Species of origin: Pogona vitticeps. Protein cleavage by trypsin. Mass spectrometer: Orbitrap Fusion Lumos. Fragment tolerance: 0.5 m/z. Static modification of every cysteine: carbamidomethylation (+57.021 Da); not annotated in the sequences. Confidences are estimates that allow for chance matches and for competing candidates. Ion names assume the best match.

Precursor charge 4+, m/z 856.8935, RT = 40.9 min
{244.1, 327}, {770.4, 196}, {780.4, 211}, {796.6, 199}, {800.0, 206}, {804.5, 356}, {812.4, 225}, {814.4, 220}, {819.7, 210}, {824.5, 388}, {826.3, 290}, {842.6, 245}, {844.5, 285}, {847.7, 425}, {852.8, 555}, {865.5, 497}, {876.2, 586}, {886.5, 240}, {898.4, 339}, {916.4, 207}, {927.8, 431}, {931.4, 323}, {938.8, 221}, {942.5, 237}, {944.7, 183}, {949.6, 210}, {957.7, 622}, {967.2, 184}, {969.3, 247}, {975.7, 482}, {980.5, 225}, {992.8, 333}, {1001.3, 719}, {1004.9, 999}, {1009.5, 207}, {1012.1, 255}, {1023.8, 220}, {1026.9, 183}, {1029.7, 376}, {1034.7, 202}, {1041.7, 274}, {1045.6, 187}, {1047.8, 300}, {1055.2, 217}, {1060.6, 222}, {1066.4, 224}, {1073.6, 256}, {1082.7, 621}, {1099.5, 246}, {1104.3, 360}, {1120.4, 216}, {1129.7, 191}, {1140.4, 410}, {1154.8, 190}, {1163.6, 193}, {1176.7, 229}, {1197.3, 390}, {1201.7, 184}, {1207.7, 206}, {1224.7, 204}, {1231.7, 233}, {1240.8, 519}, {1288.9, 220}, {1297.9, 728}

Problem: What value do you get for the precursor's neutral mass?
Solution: 3423.545 Da. Working: subtract the proton mass 1.00728 from the m/z, then multiply by 4.

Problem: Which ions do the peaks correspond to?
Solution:
m/z 244.1: y2 +PK
m/z 770.4: y7
m/z 1224.7: y11
m/z 876.2: y16^2
m/z 957.7: y17^2 +Y
m/z 1001.3: y18^2 +S
m/z 1082.7: y19^2 +Y
m/z 1140.4: y20^2 +D
m/z 1197.3: y21^2 +N
m/z 1240.8: y22^2 +S
m/z 1297.9: y23^2 +N
m/z 865.5: y23^3
m/z 927.8: y25^3 +SV
m/z 975.7: y27^3 +GS
m/z 1004.9: y28^3 +S
m/z 1047.8: y29^3 +E
m/z 804.5: b23^3
m/z 1073.6: y19-H2O^2
m/z 1231.7: y22-H2O^2
m/z 814.4: b9-NH3
m/z 847.7: b24^3 or y15^2
m/z 852.8: precursor-H2O^4

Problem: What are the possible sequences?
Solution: IGNESGSSVNSNDYSYGGQKRPLEDGDQPEPK - near certain

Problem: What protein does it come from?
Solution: Far upstream element-binding protein 1 (FUBP1, A0A6J0TS63), residues 43 to 74.

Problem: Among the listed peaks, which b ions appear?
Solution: b23.